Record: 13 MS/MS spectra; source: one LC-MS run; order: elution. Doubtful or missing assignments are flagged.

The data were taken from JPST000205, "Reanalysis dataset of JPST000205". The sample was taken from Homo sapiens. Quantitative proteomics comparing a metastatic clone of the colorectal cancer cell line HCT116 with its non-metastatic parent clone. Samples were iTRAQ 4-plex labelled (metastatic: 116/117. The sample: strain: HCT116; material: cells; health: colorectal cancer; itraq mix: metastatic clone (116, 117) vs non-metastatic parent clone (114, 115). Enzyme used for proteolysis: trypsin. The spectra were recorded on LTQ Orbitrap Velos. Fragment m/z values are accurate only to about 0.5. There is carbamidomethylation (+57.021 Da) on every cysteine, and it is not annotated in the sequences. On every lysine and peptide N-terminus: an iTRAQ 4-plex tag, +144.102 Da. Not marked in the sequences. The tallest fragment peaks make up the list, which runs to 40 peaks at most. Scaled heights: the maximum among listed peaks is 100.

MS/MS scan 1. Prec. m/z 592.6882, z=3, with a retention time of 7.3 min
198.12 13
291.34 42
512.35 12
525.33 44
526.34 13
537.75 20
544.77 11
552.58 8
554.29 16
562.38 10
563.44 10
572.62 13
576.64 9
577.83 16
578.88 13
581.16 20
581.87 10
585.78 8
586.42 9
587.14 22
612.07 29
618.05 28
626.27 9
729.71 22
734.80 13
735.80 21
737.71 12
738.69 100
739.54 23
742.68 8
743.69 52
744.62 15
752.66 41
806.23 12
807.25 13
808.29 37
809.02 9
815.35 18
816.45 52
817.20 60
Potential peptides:
1) RPRPPCAKPHK 50%
Ion assignments: y1 at 291.34; y3 at 525.33; b3 at 554.29; y7++ at 563.44; y8++ at 612.07; b8++ at 626.27; y10++ at 738.69; b10++ at 743.69

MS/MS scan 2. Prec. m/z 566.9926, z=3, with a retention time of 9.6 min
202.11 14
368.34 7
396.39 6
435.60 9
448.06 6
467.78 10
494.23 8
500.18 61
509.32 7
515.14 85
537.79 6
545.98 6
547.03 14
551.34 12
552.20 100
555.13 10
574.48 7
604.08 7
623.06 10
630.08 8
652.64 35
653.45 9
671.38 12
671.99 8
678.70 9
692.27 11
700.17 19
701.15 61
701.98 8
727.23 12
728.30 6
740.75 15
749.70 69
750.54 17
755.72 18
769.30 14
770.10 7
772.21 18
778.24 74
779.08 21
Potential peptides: no reliable match

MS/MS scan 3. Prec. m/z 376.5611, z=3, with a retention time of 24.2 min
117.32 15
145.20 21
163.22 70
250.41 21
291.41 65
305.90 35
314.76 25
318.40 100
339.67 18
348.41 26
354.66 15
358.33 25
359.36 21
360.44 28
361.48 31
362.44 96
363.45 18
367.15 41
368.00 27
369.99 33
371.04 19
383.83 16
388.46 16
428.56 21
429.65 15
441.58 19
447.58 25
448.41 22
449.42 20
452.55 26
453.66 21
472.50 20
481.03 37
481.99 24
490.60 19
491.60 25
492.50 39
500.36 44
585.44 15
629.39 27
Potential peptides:
1) LLEEHAK 65%
Ion assignments: y3++ at 250.41; y1 at 291.41; y4++ at 314.76; y2 at 362.44; y2 M+1 at 363.45; b5++ at 383.83; a3 at 472.50; b3 at 500.36; b4 at 629.39

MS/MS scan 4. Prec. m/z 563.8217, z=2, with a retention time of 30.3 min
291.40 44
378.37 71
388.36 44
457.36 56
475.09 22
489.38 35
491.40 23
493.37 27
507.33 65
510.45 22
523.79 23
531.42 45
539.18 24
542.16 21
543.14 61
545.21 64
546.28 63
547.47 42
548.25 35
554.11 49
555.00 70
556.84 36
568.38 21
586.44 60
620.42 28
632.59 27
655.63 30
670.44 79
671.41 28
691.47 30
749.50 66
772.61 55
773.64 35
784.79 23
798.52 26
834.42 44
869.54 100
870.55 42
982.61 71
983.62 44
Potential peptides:
1) LAQYESK 95%
Ion assignments: y1 at 291.40; y2 at 378.37; b3 at 457.36; y3 at 507.33; parent-H2O++ at 555.00; b4 at 620.42; y4 at 670.44; y4 M+1 at 671.41; b5 at 749.50; y5 at 798.52; y6 at 869.54; y6 M+1 at 870.55

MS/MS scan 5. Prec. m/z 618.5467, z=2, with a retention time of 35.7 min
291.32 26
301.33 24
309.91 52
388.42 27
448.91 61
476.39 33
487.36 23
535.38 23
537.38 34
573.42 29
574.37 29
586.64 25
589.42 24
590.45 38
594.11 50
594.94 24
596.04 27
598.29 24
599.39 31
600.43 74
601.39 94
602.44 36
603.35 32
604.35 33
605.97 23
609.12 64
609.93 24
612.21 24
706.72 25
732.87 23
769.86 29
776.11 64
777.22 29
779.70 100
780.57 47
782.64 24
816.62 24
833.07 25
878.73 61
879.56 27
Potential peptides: no confident match

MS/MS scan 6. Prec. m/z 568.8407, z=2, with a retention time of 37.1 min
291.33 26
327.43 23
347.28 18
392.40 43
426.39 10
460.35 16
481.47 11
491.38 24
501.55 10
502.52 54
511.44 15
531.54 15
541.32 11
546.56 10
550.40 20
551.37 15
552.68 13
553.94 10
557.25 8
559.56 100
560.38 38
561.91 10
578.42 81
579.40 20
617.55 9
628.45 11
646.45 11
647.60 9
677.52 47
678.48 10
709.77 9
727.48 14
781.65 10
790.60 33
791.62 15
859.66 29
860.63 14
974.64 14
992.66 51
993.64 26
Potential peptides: no confident match

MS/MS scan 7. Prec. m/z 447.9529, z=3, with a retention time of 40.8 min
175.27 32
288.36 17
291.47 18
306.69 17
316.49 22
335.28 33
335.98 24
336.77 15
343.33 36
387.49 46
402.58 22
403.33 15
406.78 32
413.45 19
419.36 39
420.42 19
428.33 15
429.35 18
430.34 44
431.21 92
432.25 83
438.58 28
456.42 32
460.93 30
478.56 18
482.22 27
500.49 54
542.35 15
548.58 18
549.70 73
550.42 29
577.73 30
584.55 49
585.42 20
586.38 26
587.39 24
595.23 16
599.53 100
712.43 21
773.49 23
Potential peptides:
1) VVLIGGKPDR 70%
Ion assignments: y1 at 175.27; b2 at 343.33; y6++ at 387.49; a3 at 428.33; b3 at 456.42; b7++ at 478.56; y8++ at 500.49; y9++ at 549.70; b9++ at 584.55; y6 at 773.49

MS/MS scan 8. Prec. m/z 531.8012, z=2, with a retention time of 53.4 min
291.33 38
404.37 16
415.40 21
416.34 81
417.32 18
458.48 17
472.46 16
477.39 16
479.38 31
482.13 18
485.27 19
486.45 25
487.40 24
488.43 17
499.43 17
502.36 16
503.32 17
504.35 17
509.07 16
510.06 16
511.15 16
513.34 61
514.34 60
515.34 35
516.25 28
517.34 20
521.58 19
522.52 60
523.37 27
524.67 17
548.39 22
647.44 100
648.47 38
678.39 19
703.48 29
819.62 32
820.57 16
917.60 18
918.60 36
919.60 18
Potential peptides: unassigned

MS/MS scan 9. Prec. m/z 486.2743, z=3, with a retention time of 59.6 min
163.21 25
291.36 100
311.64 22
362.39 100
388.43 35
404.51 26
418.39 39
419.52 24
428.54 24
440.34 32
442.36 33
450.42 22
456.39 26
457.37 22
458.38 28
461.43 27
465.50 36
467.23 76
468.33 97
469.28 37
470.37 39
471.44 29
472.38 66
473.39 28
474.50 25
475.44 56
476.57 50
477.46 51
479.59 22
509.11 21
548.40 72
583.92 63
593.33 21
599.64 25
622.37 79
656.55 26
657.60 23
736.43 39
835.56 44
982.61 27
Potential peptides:
1) QYGNEVFLAK 90%
Ion assignments: y1 at 291.36; y2 at 362.39; b6++ at 418.39; y3-NH3 at 458.38; a3 at 465.50; y3 at 475.44; b8++ at 548.40; b9++ at 583.92; y9++ at 593.33; y4 at 622.37; b5 at 736.43; b6 at 835.56; b7 at 982.61

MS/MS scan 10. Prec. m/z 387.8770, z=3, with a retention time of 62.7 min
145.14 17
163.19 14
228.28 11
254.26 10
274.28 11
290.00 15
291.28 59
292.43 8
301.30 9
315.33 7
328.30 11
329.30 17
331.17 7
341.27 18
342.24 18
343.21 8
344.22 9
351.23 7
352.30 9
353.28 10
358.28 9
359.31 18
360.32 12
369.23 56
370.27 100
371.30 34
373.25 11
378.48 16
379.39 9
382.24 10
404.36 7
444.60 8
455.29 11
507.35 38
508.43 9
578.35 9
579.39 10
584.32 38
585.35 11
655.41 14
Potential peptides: no peptide assigned

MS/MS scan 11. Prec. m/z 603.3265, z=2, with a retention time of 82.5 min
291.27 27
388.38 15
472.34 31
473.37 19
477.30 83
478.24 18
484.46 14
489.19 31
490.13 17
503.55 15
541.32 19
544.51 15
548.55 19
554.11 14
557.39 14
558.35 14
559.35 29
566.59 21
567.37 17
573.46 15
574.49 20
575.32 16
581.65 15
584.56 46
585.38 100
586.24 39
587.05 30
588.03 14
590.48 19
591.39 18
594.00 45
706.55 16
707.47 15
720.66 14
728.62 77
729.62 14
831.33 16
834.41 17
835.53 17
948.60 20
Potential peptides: unknown

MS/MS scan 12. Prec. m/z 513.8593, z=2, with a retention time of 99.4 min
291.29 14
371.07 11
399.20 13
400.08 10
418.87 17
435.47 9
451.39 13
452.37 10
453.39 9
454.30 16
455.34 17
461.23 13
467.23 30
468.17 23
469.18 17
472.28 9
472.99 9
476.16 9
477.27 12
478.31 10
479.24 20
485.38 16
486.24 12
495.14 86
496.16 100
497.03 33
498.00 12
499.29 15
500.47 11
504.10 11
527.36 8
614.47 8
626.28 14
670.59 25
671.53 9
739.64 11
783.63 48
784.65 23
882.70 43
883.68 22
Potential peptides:
1) VLGLVLLR 75%
Ion assignments: b4 at 527.36; y6 at 670.59; y6 M+1 at 671.53; b6 at 739.64; y7 at 783.63; y7 M+1 at 784.65

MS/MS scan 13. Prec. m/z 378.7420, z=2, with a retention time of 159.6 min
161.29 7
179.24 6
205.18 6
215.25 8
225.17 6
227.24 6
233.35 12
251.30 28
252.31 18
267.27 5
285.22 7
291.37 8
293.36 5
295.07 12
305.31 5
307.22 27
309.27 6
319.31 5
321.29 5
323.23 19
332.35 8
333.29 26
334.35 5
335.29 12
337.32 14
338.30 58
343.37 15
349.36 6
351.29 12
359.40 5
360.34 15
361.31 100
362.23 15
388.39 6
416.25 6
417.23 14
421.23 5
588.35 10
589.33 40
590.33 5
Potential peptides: not identified